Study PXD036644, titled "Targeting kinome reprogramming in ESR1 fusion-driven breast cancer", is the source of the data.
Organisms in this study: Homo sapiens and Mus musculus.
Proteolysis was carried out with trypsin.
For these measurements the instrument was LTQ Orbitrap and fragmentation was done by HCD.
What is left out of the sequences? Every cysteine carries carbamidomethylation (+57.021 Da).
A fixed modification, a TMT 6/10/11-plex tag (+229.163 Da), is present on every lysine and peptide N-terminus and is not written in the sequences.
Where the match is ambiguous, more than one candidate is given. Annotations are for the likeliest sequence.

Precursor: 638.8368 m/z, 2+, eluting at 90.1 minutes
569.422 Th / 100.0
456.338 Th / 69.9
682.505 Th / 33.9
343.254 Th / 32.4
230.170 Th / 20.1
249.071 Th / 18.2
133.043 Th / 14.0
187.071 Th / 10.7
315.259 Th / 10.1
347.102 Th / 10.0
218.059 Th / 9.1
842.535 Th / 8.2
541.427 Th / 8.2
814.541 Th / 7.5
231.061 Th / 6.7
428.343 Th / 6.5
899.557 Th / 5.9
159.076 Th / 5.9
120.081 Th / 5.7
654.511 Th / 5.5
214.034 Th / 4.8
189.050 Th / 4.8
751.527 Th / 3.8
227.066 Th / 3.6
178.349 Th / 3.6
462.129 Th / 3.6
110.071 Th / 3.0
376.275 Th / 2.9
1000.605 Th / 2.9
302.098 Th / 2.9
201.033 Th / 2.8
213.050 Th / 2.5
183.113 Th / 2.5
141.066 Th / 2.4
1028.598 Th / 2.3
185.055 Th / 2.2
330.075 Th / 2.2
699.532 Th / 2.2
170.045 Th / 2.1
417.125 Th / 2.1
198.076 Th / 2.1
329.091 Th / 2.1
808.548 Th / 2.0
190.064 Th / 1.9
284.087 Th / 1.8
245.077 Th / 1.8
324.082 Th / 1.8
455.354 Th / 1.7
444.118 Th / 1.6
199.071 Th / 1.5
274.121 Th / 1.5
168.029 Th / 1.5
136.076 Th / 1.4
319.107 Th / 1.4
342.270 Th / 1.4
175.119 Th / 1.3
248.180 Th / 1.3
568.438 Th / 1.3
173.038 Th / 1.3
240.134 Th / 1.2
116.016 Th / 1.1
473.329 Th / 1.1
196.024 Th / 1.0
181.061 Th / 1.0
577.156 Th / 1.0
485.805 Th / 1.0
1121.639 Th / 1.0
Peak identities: 133.04 = imm. C(cam), 159.08 = internal GE-CO, 187.07 = internal GE, 190.06 = internal CG-CO, 218.06 = internal CG, 227.07 = internal ED-H2O, 230.17 = intact tag, 231.06 = y2-H2O+, 245.08 = internal ED, 249.07 = y2+, 274.12 = internal LC, 284.09 = internal GED-H2O, 302.10 = internal GED, 315.26 = a1+, 329.09 = internal CGE-H2O, 343.25 = b1+, 347.10 = internal CGE, 417.13 = y4-H2O+, 428.34 = a2+, 456.34 = b2+, 462.13 = internal CGED, 541.43 = a3+, 569.42 = b3+, 577.16 = y5-H2O+, 654.51 = a4+, 682.51 = b4+, 814.54 = a5+, 842.54 = b5+, 899.56 = b6+, 1000.61 = a7+, 1028.60 = b7+
Best match: LLLLCGEDD (confidence 0.99)
Elemental formula: C52[13C]4H94N11[15N]O19S
Share of listed intensity explained: 84%
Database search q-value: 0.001
Species: Homo sapiens
Termini: one end was not made by the enzyme
Residues the ladder does not order: none